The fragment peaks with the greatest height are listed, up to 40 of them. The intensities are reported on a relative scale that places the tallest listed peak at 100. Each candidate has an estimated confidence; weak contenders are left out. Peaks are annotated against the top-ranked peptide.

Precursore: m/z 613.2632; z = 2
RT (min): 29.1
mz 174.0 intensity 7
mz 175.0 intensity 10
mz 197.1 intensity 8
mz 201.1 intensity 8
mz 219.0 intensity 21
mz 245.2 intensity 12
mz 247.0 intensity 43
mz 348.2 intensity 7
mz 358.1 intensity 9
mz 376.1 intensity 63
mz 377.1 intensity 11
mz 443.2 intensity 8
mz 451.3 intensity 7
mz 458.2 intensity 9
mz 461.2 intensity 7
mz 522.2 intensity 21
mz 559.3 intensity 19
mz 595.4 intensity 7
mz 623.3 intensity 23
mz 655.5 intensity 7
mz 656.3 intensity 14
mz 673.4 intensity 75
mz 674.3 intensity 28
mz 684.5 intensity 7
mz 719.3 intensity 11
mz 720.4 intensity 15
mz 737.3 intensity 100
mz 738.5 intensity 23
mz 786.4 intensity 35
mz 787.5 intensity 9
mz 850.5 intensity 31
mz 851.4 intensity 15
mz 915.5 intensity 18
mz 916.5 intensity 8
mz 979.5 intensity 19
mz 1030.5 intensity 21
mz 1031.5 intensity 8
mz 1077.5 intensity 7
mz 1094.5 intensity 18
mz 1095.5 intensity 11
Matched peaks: y1 +R at 175.0; y3 +M(ox)E at 451.3; y4 +A at 522.2; y5 +T at 623.3; y6 +N at 737.3; y7 +I at 850.5; y8 +E at 979.5; y9 +D at 1094.5; b2 +MD at 247.0; b3 +E at 376.1; y6-H2O at 719.3; y6-NH3 at 720.4; y9-NH3 at 1077.5; b3-H2O at 358.1; a2 at 219.0; a3 at 348.2; a4 at 461.2; b3 isotope at 377.1; y6 isotope at 738.5; y7 isotope at 851.4; y9 isotope at 1095.5
Match: MDEINTAM(ox)ER - 99%
Chemical formula: C47H80N14O20S2 | Calculated mass: 1224.5115 Da | Matched intensity: 60% | Order not shown by the fragments: M8-E9

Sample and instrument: The analysed material came from Arabidopsis thaliana. Recorded for this sample: treatment: CLE45 peptide; material: roots; dose: 20 nM; time: 3 h treatment; extract: anti-GFP immunoprecipitate, gel lane 15-250 kDa. Proteins were subjected to digestion with trypsin. MS used: Orbitrap Fusion. Expect fragment mass errors of up to 0.5 m/z.